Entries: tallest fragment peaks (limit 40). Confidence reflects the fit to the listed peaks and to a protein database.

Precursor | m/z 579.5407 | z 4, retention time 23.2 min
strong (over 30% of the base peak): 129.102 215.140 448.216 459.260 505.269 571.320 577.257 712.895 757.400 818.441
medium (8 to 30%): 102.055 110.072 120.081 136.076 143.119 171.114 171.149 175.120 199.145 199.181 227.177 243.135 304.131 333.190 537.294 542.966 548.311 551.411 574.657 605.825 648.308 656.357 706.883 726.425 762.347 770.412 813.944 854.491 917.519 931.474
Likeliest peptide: AVEFAKKEGMYISVNAEDASR (good, 90%)
Molecular formula: C100H159N27O34S
Calculated mass: 2314.1263 Da
Intensity explained: 24%
Backbone bonds with an ion: 7 of 20
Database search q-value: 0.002
Neutral mass: 2314.134 Da
Ions assigned:
y4 448.216
y5 577.257
a2 143.119
b2 171.114
y6 648.308
y1 175.120
y3 333.190
imm E 102.055
imm Y 136.076
imm F 120.081
y7 762.347

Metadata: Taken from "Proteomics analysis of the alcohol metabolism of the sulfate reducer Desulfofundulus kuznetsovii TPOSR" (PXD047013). The material is from Desulfofundulus sp. TPOSR. The sample: strain: TPOSR (DSM 110707); genome: GCF_011393055.1; material: cells; treatment: lactate (20 mM) as electron donor; time: mid-exponential phase. Digested with trypsin. Note that the data were acquired on Orbitrap Exploris 480 with HCD fragmentation.